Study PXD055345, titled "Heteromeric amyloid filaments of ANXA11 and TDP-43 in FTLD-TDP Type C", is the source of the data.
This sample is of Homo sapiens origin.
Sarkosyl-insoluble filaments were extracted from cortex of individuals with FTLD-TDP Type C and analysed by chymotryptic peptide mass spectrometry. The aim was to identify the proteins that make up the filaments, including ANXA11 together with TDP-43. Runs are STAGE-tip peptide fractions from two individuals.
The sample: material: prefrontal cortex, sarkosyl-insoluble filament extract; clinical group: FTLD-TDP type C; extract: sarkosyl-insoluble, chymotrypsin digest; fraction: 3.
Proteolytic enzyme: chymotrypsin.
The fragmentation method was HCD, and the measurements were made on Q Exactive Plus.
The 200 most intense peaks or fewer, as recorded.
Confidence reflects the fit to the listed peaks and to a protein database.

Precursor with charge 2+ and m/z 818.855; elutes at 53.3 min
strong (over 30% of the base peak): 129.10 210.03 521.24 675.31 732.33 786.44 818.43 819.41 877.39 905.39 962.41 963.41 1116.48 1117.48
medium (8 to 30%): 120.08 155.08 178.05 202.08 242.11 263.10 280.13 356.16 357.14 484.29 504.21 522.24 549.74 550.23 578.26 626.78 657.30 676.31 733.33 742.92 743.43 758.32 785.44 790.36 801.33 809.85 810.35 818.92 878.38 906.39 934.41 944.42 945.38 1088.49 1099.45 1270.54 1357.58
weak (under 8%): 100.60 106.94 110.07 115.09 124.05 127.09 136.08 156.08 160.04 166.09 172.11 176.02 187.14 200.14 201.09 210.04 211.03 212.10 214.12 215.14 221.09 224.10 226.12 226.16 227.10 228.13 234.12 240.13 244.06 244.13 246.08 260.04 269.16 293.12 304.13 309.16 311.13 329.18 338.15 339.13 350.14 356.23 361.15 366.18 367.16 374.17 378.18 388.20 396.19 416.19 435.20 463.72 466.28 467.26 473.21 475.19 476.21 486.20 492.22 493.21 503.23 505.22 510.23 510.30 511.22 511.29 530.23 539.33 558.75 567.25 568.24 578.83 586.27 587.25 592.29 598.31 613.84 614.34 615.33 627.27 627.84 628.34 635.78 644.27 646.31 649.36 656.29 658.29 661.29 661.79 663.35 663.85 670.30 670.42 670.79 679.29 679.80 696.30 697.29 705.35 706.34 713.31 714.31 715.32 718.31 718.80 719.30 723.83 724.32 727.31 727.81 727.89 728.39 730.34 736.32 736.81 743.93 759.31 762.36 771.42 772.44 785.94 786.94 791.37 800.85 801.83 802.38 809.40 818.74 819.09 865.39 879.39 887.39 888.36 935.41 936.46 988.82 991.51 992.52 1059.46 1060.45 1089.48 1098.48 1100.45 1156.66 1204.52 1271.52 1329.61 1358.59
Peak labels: y1+ +F at 166.09; y2+ +N at 280.13; y3+ +S at 367.16; y5+ +PG at 521.24; y6+ +G at 578.26; y7+ +P at 675.31; y8+ +G at 732.33; y17++ at 790.36; b4+ at 416.19; b5+ +G at 473.21; b6+ +G at 530.23; b7+ +G at 587.25; b8+ +G at 644.27; b9+ +N at 758.32; b10+ +F at 905.39; b11+ +G at 962.41; b12+ +P at 1059.46; b13+ +G at 1116.48; b13++ at 558.75; b15+ +PG at 1270.54; b15++ at 635.78; b16+ +S at 1357.58; b16++ at 679.29; b17++ +N at 736.32; y2-NH3+ at 263.10; y3-NH3+ at 350.14; y5-H2O+ at 503.23; y5-NH3+ at 504.21; y7-H2O+ at 657.30; y7-NH3+ at 658.29; y8-H2O+ at 714.31; y14-NH3+ at 1204.52; y16-H2O++ at 723.83; y16-NH3++ at 724.32; b10-H2O+ at 887.39; b10-NH3+ at 888.36; b11-NH3+ at 945.38; b13-H2O+ at 1098.48; b13-NH3+ at 1099.45; b13-H2O++ at 549.74; b15-H2O++ at 626.78; b16-H2O++ at 670.30; b17-H2O++ at 727.31; b17-NH3++ at 727.81; a10+ at 877.39; a11+ at 934.41; a13+ at 1088.49; parent-H2O++ at 809.85; internal GP-CO at 127.09; internal GP at 155.08; internal SN at 202.08; internal GPG at 212.10; internal PGS-H2O at 224.10; internal PGS at 242.11; internal GPGP at 309.16; internal PGSN at 356.16; internal PGPGS at 396.19; internal PGPGSN at 510.23; immonium F at 120.08; y5+ 13C at 522.24; b16-H2O++ 13C at 670.79; y7+ 13C at 676.31; b16++ 13C at 679.80; y8-H2O+ 13C at 715.32; y8+ 13C at 733.33; parent-H2O++ 13C at 810.35; b10+ 13C at 906.39; a11+ 13C at 935.41; b11+ 13C at 963.41; b12+ 13C at 1060.45; a13+ 13C at 1089.48; b13-NH3+ 13C at 1100.45; b13+ 13C at 1117.48; b16+ 13C at 1358.59
Peptide: GDSRGGGGNFGPGPGSNF [90%]
Share of listed intensity explained: 56%; Bond coverage: 14 of 17; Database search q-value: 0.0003; Protein's organism: Homo sapiens